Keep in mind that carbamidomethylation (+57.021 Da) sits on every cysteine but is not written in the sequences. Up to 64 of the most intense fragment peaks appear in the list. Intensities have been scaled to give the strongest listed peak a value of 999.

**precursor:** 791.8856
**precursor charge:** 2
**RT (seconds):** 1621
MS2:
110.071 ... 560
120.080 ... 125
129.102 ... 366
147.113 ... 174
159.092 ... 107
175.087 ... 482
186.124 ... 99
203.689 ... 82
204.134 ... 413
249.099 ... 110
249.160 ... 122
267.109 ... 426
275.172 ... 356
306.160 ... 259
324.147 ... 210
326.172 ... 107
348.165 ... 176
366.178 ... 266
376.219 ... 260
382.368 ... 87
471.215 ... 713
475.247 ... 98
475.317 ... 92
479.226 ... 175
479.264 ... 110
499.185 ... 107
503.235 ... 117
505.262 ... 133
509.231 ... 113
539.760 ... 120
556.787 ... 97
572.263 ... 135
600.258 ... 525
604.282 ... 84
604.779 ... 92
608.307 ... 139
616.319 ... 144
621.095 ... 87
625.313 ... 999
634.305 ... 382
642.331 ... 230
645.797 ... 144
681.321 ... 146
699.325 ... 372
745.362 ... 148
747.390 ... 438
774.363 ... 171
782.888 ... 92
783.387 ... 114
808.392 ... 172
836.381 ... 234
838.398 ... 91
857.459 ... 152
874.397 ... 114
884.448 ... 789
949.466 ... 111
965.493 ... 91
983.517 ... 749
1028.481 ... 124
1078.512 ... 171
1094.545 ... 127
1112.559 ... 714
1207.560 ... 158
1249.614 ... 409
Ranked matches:
#1 FWHEVHIEETAGK (99%)
PTMs: none | Formula: C73H103N19O21 | Precursor error: -0.6 ppm | Observed mass: 1581.757 Da | Order taken from the database: F1-W2
Matched peaks:
| m/z | ion |
|---|---|
| 110.071 | imm(H) |
| 120.080 | imm(F) |
| 129.102 | y1-H2O |
| 147.113 | y1 |
| 159.092 | imm(W) |
| 186.124 | y2-H2O |
| 204.134 | y2 |
| 249.099 | internal HE-H2O |
| 267.109 | internal HE |
| 275.172 | y3 |
| 306.160 | a2 |
| 324.147 | internal WH |
| 348.165 | internal HEV-H2O |
| 366.178 | internal HEV |
| 376.219 | y4 |
| 471.215 | b3 |
| 479.264 | internal EVHI |
| 503.235 | internal HEVH |
| 505.262 | y5 |
| 539.760 | b8++ |
| 556.787 | y10++ |
| 572.263 | a4 |
| 600.258 | b4 |
| 604.282 | b9++ |
| 604.779 | b9++ 13C |
| 625.313 | y11++ |
| 634.305 | y6 |
| 645.797 | b10-H2O++ |
| 681.321 | b5-H2O |
| 699.325 | b5 |
| 747.390 | y7 |
| 782.888 | prec-H2O++ |
| 783.387 | prec-H2O++ 13C |
| 808.392 | a6 |
| 836.381 | b6 |
| 884.448 | y8 |
| 949.466 | b7 |
| 983.517 | y9 |
| 1078.512 | b8 |
| 1094.545 | y10-H2O |
| 1112.559 | y10 |
| 1207.560 | b9 |
| 1249.614 | y11 |

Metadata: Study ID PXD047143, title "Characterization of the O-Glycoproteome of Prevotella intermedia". Sample from Prevotella intermedia ATCC 25611 = DSM 20706. The sample: strain: ATCC 25611. Digestion was done with trypsin. MS used: Orbitrap Fusion Lumos.